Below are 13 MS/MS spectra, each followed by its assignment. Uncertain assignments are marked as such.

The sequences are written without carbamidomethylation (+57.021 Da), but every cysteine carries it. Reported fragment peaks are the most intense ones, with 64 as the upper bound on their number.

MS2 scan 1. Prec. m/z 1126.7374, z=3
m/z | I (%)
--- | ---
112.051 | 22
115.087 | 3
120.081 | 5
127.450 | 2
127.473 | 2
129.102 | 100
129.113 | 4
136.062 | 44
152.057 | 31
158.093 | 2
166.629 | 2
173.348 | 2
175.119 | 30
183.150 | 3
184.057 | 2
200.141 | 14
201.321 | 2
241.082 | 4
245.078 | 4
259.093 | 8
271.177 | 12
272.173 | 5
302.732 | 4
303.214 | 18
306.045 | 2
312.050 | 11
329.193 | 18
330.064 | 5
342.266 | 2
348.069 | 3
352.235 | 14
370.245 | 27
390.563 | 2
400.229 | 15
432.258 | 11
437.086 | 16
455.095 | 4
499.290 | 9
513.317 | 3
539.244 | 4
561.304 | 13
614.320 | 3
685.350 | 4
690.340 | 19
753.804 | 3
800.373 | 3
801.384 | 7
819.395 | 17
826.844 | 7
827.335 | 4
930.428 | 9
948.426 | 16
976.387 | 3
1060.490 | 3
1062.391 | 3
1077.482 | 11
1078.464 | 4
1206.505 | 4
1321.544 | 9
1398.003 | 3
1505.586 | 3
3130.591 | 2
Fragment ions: y1 175.119; b4 370.245; y5 690.340; y2 303.214; y6 819.395; y7 948.426; b4-H2O 352.235; AK internal 200.141; y4 561.304; b3 271.177; y3 432.258; y8 1077.482; b5 499.290; y7-H2O 930.428; y10 1321.544; EE internal 259.093; y13-H3PO4^2+ 826.844; y6-H2O 801.384; imm(F) 120.081; y9 1206.505; y13-H3PO4^2+ iso1 827.335; ED internal 245.078; y8^2+ 539.244; EE-H2O internal 241.082; imm(R) 129.113; b7 685.350; y12-H3PO4 1505.586; a2 115.087; b6 614.320; b8 800.373; y1-NH3 158.093
Possible identities:
- AAKVEDADEEGDDS(+79.97)DFS(+79.97)DDEEEEEEEKR with an M+1 precursor (near certain, 99%)
Intensity explained: 48%

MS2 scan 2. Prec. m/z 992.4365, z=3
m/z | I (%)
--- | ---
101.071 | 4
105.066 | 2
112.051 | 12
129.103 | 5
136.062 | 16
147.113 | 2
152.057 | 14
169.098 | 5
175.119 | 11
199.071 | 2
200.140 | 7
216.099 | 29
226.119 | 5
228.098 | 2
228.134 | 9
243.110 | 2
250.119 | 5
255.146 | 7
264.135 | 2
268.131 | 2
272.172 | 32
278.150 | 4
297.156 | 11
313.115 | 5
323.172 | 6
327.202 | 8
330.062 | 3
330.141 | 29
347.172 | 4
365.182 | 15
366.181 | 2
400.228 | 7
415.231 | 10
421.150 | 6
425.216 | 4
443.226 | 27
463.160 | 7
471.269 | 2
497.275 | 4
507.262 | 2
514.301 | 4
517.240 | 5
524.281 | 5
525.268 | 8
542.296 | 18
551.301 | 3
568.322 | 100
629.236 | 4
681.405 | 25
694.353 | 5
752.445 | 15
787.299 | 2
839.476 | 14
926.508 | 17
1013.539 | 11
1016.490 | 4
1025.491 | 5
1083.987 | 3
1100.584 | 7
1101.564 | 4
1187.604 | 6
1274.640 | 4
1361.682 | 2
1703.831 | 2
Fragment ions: y5 568.322; y2 272.172; b2 216.099; b3 330.141; b4 443.226; y6 681.405; b5 542.296; y9 926.508; y7 752.445; y8 839.476; y1 175.119; PAQ internal 297.156; y10 1013.539; a4 415.231; NL internal 228.134; b5-NH3 525.268; NLV internal 327.202; y2-NH3 255.146; ST(+79.97)PP internal 463.160; NL-CO internal 200.140; y3 400.228; y12 1187.604; b3-NH3 313.115; PA internal 169.098; b5-H2O 524.281; QP internal 226.119; b4-H2O 425.216; a5 514.301; y13 1274.640; imm(Q) 101.071; y5-NH3 551.301; y4 471.269; y14 1361.682; b2-NH3 199.071; QN internal 243.110; y18 1703.831
Possible identities:
- SQNLVST(+79.97)PPST(+79.97)PSGTSSSSSSSALPAQPR (long shot, 35%)
- SQNLVST(+79.97)PPS(+79.97)TPSGTSSSSSSSALPAQPR (long shot, 15%)
- SQNLVSTPPS(+79.97)T(+79.97)PSGTSSSSSSSALPAQPR (long shot, 10%)
- SQNLVS(+79.97)TPPST(+79.97)PSGTSSSSSSSALPAQPR (long shot, 10%)

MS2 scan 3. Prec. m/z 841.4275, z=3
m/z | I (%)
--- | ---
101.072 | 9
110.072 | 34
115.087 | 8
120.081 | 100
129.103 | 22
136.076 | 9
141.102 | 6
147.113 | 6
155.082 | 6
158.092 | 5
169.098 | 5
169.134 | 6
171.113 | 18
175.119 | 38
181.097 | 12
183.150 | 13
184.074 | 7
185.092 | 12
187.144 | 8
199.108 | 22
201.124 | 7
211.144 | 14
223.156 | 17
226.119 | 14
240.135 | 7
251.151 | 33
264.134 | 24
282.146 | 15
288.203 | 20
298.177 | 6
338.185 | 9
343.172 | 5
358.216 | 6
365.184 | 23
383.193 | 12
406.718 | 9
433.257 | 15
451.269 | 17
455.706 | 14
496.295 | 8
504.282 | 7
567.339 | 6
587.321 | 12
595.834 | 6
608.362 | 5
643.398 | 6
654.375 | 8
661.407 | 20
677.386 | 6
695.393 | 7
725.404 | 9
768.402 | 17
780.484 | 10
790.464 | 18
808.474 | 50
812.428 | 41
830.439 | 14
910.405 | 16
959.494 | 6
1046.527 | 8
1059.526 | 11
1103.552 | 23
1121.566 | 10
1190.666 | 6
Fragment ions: imm(F) 120.081; b7 808.474; y7-H3PO4 812.428; y1 175.119; imm(H) 110.072; b2 251.151; y10-H3PO4 1103.552; PT internal 199.108; y2 288.203; b6 661.407; IG internal 171.113; b7-H2O 790.464; a2 223.156; b4 451.269; y7 910.405; b4-H2O 433.257; y7^2+ 455.706; PQ internal 226.119; LP internal 211.144; LP-CO internal 183.150; PT-H2O internal 181.097; y5-H3PO4 587.321; a7 780.484; b3 338.185; y7-H3PO4^2+ 406.718; imm(Q) 101.072; y9-H3PO4 1046.527; y4 504.282; LS internal 201.124; b11-H2O^2+ 595.834; b6-H2O 643.398; y8-H3PO4 959.494; b11-H2O 1190.666; PLF internal 358.216; SLP internal 298.177; y1-NH3 158.092
Possible identities:
- HLSLPLFPTTTIGSFPQT(+79.97)SEIR (very likely, 85%)
- HLSLPLFPTTTIGSFPQTS(+79.97)EIR (long shot, 10%)
Precursor mass error: -0.4 ppm
Intensity explained: 70%

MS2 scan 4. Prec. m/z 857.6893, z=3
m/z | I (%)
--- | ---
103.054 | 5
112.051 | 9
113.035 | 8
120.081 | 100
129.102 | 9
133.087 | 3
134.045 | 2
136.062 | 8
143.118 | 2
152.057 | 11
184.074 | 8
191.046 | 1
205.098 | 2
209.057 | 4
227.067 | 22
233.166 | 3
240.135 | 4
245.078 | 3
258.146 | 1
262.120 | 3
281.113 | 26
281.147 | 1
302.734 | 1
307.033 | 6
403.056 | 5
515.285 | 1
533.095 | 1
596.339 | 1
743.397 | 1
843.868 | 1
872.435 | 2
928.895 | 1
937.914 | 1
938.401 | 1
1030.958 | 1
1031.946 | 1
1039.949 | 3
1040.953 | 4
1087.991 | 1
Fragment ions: none
Possible identities: unidentified

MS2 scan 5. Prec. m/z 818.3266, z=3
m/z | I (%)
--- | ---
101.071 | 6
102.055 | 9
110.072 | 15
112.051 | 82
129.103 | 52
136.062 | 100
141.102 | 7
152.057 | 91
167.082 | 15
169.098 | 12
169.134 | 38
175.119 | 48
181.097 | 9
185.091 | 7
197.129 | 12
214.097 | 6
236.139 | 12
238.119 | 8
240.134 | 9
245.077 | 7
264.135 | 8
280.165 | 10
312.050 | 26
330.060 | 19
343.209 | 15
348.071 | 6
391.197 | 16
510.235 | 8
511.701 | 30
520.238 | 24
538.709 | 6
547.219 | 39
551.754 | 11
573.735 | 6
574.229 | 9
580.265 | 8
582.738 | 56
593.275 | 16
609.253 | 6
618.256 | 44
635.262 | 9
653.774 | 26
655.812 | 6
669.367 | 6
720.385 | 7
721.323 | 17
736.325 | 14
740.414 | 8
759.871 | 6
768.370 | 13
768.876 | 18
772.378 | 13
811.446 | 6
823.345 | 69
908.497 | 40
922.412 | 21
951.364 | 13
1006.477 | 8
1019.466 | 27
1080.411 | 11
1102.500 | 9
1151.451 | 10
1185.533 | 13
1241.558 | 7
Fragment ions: none
Possible identities: none found

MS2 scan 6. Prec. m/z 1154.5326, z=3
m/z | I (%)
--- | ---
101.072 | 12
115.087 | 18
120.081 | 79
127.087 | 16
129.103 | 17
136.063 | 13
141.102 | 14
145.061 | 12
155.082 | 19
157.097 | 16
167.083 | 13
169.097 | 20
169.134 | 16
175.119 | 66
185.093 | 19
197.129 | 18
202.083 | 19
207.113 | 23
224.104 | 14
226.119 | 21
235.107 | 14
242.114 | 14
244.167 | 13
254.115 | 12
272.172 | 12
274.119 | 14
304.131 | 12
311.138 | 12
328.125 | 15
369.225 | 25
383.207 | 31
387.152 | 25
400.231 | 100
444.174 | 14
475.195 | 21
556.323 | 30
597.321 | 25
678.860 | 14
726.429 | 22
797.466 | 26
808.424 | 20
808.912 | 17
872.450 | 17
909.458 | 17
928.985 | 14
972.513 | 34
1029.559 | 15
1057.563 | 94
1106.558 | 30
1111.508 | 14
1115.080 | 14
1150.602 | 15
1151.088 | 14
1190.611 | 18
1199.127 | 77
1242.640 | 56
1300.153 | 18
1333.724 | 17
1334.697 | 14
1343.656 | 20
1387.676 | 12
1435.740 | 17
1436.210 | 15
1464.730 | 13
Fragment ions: none
Possible identities: not identified

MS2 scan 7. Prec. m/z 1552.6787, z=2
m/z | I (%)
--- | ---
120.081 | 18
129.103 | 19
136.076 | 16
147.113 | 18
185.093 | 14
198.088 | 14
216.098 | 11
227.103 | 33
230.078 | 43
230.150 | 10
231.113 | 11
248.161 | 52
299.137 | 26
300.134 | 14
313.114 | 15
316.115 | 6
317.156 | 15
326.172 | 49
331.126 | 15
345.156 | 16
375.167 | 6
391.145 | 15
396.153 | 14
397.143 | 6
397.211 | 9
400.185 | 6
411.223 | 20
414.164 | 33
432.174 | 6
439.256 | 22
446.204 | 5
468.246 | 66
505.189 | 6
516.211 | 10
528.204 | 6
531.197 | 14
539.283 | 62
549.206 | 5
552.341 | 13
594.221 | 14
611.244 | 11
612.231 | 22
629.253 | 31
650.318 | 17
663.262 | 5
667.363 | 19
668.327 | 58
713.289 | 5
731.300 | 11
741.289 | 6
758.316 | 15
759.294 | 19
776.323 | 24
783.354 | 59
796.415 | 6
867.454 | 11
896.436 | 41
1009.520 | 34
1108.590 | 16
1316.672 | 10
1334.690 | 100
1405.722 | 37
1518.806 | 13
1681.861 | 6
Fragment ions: none
Possible identities: unidentified

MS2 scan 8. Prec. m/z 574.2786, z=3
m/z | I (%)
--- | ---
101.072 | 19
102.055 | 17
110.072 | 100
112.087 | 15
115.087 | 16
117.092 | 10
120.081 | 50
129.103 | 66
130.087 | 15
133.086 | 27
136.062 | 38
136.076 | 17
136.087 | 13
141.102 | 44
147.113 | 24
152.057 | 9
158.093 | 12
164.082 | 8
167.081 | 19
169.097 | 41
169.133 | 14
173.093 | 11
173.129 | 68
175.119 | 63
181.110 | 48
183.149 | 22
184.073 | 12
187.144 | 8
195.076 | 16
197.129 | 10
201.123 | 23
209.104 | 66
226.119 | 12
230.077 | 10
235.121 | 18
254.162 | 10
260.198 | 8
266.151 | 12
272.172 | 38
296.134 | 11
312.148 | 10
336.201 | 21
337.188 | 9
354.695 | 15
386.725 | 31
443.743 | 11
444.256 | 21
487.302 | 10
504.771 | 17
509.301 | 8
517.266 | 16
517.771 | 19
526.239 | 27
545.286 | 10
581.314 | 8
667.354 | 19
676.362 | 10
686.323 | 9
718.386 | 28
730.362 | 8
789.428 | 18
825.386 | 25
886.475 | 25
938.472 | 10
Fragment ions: none
Possible identities: no confident match

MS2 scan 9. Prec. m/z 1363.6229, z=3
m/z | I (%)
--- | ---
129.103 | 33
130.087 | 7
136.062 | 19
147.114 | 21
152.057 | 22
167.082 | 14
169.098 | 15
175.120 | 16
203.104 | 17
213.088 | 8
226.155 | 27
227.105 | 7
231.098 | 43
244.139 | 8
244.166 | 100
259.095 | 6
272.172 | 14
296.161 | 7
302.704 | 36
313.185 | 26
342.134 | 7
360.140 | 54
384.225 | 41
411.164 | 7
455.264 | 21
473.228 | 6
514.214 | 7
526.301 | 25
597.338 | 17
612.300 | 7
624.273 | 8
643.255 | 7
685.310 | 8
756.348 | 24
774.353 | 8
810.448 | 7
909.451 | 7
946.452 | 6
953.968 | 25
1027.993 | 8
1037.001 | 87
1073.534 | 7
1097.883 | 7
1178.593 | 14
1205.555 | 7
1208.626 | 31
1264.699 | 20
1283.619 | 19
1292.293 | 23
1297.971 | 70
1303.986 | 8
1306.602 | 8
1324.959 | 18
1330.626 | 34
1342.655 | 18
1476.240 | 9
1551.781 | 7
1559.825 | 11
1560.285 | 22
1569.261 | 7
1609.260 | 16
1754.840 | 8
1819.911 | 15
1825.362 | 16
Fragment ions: none
Possible identities: no reliable match

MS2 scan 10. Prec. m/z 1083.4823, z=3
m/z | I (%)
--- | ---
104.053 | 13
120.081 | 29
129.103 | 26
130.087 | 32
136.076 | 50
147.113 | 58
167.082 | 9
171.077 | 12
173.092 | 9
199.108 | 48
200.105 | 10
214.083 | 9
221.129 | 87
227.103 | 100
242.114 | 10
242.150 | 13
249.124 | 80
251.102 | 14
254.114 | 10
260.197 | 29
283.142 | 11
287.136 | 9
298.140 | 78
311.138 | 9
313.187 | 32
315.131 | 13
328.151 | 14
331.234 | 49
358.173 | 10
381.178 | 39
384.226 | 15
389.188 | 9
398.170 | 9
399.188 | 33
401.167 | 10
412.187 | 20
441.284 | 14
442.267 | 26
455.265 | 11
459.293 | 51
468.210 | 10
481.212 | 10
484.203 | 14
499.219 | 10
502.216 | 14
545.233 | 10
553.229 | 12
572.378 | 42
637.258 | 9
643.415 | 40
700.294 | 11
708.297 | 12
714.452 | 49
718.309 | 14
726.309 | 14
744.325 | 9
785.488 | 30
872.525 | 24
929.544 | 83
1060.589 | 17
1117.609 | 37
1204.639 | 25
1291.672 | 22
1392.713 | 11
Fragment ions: PE internal 227.103; a2 221.129; y10 929.544; b2 249.124; PEA internal 298.140; y1 147.113; y4 459.293; imm(Y) 136.076; y3 331.234; y7 714.452; TP internal 199.108; y5 572.378; y6 643.415; y12 1117.609; TPEA internal 399.188; ALQ internal 313.187; y1-NH3 130.087; y8 785.488; imm(F) 120.081; y2 260.197; y1-H2O 129.103; y4-NH3 442.267; y13 1204.639; y9 872.525; y14 1291.672; b3 412.187; y11 1060.589; AALQ internal 384.226; b7-H2O 726.309; y4-H2O 441.284; YS internal 251.102; PSSET internal 502.216; ETP internal 328.151; imm(M) 104.053; LQ internal 242.150; FY-CO internal 283.142; y15 1392.713; b4-H2O 481.212; b4 499.219; PSSE internal 401.167; QA internal 200.105; AT internal 173.092; FYS internal 398.170; GSAA internal 287.136; b7 744.325; FY internal 311.138
Possible identities:
- TFYSSSAFS(+79.97)PSSETPEATSSGMGSAAALQALK (toss-up, 60%)
- TFYSSSAFSPSSET(+79.97)PEATSSGMGSAAALQALK (long shot, 15%)
- TFYSSSAFSPS(+79.97)SETPEATSSGMGSAAALQALK (long shot, 5%)
- TFYSSSAFSPSS(+79.97)ETPEATSSGMGSAAALQALK (long shot, 5%)

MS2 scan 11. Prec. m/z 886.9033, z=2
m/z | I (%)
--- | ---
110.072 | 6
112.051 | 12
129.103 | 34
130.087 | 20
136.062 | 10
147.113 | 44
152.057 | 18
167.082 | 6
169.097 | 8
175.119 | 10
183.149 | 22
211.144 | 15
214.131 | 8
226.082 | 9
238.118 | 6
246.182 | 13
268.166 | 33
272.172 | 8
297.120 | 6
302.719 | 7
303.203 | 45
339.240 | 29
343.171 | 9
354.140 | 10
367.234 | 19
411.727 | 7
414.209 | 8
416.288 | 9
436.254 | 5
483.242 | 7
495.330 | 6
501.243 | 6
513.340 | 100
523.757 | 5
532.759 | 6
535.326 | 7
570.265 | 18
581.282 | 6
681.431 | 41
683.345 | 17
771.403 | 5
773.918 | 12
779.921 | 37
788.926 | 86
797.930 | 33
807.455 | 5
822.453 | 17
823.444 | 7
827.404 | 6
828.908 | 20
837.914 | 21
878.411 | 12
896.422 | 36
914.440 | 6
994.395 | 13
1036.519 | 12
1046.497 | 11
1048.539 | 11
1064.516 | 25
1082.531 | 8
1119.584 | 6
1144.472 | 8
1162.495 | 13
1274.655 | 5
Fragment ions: y5 513.340; y3 303.203; y1 147.113; y7 681.431; y1-H2O 129.103; PLG internal 268.166; parent-H3PO4^2+ 837.914; y1-NH3 130.087; PLGV internal 367.234; b6-H3PO4 570.265; b7-H3PO4 683.345; y2 246.182; b12-H3PO4 1162.495; b10-H3PO4 994.395; b3 343.171; y4 416.288; b2 214.131; b4 414.209; PAPLGV internal 535.326; b5 501.243; b9-H3PO4 827.404; PAPLG internal 436.254
Possible identities:
- RGEASS(+79.97)ISGS(+79.97)PAPLGVK (likely, 75%)
- RGEASSIS(+79.97)GS(+79.97)PAPLGVK (long shot, 15%)
- RGEAS(+79.97)SISGS(+79.97)PAPLGVK (long shot, 5%)

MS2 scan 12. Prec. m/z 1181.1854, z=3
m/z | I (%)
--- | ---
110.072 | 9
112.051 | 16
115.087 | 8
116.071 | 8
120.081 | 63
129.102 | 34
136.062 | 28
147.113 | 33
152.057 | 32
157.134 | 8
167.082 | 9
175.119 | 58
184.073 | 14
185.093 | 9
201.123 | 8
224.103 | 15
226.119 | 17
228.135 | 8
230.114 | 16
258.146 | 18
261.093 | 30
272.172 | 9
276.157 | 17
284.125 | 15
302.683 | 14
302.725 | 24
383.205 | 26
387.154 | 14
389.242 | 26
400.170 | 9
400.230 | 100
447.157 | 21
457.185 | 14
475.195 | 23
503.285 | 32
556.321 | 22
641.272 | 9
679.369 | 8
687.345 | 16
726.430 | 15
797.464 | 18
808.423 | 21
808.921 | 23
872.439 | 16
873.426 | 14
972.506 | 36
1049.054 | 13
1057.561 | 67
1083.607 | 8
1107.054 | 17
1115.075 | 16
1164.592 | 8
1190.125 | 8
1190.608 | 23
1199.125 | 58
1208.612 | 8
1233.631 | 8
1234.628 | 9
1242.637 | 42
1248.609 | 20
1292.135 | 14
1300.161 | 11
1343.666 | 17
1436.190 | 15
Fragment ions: none
Possible identities: no reliable match

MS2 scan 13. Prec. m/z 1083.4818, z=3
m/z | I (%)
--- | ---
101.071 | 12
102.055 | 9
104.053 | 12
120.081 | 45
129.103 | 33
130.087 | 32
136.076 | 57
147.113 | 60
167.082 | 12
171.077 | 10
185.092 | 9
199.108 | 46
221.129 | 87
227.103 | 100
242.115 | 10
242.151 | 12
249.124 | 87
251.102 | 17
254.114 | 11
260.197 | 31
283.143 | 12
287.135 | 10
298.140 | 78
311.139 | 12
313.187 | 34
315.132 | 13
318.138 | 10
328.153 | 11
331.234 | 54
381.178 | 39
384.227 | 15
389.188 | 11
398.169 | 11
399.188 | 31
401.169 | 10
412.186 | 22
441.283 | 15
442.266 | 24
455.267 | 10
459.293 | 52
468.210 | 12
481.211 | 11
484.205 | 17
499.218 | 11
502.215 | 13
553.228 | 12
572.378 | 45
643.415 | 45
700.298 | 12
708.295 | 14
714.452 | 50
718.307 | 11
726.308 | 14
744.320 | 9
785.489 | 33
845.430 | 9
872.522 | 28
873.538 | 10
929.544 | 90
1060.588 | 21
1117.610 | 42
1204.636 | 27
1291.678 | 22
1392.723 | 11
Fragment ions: PE internal 227.103; y10 929.544; b2 249.124; a2 221.129; PEA internal 298.140; y1 147.113; imm(Y) 136.076; y3 331.234; y4 459.293; y7 714.452; TP internal 199.108; y6 643.415; y5 572.378; imm(F) 120.081; y12 1117.610; ALQ internal 313.187; y1-H2O 129.103; y8 785.489; y1-NH3 130.087; TPEA internal 399.188; y2 260.197; y9 872.522; y13 1204.636; y4-NH3 442.266; y14 1291.678; b3 412.186; y11 1060.588; YS internal 251.102; y4-H2O 441.283; AALQ internal 384.227; b7-H2O 726.308; PSSET internal 502.215; FY internal 311.139; FY-CO internal 283.143; imm(Q) 101.071; PS-H2O internal 167.082; LQ internal 242.151; imm(M) 104.053; y15 1392.723; b4 499.218; ETP internal 328.153; b4-H2O 481.211; FYS internal 398.169; GSAA internal 287.135; y9 iso1 873.538; PSSE internal 401.169; imm(E) 102.055; PS internal 185.092; y18^2+ 845.430; b7 744.320
Possible identities:
- TFYSSSAFS(+79.97)PSSETPEATSSGMGSAAALQALK (toss-up, 60%)
- TFYSSSAFSPSSET(+79.97)PEATSSGMGSAAALQALK (long shot, 15%)
- TFYSSSAFSPS(+79.97)SETPEATSSGMGSAAALQALK (long shot, 5%)
- TFYSSSAFSPSS(+79.97)ETPEATSSGMGSAAALQALK (long shot, 5%)

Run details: Sample organism: Neurospora crassa. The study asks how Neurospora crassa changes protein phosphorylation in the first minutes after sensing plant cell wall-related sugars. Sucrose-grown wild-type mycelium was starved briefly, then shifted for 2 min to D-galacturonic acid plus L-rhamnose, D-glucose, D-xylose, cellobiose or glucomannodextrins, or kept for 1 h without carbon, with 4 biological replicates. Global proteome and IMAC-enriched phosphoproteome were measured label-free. Spectra were acquired on Q Exactive.